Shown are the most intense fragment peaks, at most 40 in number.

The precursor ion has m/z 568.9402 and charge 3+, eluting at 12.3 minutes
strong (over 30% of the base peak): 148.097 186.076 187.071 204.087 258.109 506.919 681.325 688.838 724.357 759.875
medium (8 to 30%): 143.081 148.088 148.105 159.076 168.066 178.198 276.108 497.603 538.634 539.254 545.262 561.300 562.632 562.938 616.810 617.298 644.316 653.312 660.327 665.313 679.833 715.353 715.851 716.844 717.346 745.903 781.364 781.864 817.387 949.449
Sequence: ADAAGSAKDKADEAKDAA 90%
Explained intensity: 52%
Protein: Uncharacterized protein (LOC112289950, A9SU25)
Precursor neutral mass: 1703.799 Da
Order taken from the database: A7-K15, D16-A18
Matched peaks: 143.081 is y2-H2O, 159.076 is a2, 187.071 is b2, 258.109 is b3, 506.919 is y16+++, 545.262 is y17+++, 562.938 is prec-H2O+++, 616.810 is y12++, 660.327 is y13++, 679.833 is y14-H2O++, 688.838 is y14++, 715.353 is b15++, 715.851 is b15++ M+1, 724.357 is y15++, 759.875 is y16++, 817.387 is y17++

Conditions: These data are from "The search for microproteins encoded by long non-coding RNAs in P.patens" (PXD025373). The biological source of the sample is Physcomitrium patens. Recorded for this sample: material: gametophore; extract: endogenous peptides. The peptides were analyzed without enzymatic digestion. Setup: Q Exactive HF, HCD.